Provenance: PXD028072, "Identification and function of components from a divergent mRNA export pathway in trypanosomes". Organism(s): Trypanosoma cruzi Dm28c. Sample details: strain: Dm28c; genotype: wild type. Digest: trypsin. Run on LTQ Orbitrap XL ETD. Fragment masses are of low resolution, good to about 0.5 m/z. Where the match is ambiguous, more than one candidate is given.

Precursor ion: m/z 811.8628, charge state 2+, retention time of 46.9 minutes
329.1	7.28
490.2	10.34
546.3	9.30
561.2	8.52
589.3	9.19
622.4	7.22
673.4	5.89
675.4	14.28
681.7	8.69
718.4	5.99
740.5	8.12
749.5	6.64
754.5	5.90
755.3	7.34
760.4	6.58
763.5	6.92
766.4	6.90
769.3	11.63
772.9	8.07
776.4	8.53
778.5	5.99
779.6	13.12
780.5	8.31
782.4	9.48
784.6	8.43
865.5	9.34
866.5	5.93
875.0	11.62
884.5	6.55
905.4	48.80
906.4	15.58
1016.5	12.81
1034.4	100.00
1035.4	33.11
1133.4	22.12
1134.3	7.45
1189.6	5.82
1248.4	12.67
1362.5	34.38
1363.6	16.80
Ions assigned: 546.3 [y4], 675.4 [y5], 905.4 [y7], 1034.4 [y8], 1133.4 [y9], 1248.4 [y10], 1362.5 [y11], 681.7 [y11 2+], 490.2 [b4], 589.3 [b5], 718.4 [b6], 1016.5 [y8-H2O], 561.2 [a5], 906.4 [y7 iso1], 1035.4 [y8 iso1], 1134.3 [y9 iso1], 1363.6 [y11 iso1]
Best match: FINDVEDDEELER
ID confidence: 0.99
Competing matches: none found
PTMs: none | Molecular formula: C68H103N17O29 | Error: +0.2 ppm | Cleavages seen: 7 of 12 | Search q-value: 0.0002 | From protein: Phosphatidylinositol 4-phosphate 5-kinase (TCDM_08783, V5BBF6) | Residues whose order the peaks leave open: F1-I2, E10-R13